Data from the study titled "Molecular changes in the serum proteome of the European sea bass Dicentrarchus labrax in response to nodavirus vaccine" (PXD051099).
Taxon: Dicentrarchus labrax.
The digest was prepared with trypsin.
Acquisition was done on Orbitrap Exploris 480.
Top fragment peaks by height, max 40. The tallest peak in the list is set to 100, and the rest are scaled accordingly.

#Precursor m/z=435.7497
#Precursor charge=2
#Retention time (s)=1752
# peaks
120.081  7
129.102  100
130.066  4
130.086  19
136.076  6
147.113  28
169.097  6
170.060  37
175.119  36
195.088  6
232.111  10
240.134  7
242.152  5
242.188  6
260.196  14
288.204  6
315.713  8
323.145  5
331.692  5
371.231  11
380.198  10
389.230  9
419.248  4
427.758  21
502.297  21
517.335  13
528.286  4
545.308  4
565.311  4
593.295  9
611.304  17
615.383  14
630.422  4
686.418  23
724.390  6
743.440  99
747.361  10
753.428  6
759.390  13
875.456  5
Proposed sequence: Q[-17.0265]EIKELK [75%]
Fragment matches: 147.113 -> y1 | 260.196 -> y2 | 517.335 -> y4 | 630.422 -> y5 | 315.713 -> y5++ | 611.304 -> b5 | 724.390 -> b6 | 129.102 -> y1-H2O | 130.086 -> y1-NH3 | 242.188 -> y2-H2O | 371.231 -> y3-H2O | 593.295 -> b5-H2O